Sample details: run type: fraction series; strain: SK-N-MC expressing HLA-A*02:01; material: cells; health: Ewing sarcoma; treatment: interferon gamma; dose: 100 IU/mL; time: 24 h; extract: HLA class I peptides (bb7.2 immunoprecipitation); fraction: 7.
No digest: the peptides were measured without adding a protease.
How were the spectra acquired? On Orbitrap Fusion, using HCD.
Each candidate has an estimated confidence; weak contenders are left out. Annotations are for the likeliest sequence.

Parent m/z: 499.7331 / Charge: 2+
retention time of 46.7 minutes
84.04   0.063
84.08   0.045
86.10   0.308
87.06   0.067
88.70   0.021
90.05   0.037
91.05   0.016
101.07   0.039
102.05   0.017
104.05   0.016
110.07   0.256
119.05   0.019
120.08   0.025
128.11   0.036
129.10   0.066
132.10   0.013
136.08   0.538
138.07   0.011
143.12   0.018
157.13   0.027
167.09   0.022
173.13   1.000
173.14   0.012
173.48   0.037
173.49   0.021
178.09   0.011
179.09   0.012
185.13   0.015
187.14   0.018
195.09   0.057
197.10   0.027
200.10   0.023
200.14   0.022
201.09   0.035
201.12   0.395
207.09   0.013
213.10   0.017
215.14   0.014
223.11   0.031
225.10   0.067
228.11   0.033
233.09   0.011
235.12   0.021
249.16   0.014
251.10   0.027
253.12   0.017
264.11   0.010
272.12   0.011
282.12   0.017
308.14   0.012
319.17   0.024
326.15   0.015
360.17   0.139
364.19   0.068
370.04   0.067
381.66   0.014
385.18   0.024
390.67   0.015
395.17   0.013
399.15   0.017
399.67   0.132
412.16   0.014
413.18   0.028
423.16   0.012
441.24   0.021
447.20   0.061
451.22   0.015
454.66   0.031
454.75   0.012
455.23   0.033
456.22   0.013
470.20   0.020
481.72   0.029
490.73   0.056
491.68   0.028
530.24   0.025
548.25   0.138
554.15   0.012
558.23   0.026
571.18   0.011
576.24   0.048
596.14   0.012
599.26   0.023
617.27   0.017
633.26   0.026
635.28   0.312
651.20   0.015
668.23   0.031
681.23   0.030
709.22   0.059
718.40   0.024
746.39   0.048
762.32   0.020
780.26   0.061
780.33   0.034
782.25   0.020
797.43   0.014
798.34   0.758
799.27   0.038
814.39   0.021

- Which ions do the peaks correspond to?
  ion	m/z
y2	223.11
y3	360.17
y4	447.20
y5	548.25
y6	635.28
y7	798.34
y7 2+	399.67
y8 2+	456.22
b2	201.12
b3	364.19
b4	451.22
y5-H2O	530.24
y6-H2O	617.27
y7-H2O	780.33
y7-H2O 2+	390.67
a2	173.13
precursor-H2O 2+	490.73
internal-HG-CO	167.09
internal-HG	195.09
internal-SH-CO	197.10
internal-SH-H2O	207.09
internal-SH	225.10
internal-YS-H2O	233.09
internal-YS	251.10
internal-SHG-H2O	264.11
internal-SHG	282.12
internal-TSH-H2O	308.14
internal-TSH	326.15
internal-STSH	413.18
imm. L/I	86.10
imm. H	110.07
imm. F	120.08
imm. Y	136.08

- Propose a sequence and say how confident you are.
  1) SLYSTSHGF [99%]

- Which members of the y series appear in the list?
  y2, y3, y4, y5, y6, y7 and y8.

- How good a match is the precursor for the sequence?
  Taking 499.7325 as the calculated m/z, the error equals +1.1 ppm.

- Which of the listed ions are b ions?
  b2, b3 and b4.

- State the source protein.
  Ethylmalonyl-CoA decarboxylase (ECHDC1, Q9NTX5), residues 30 to 38.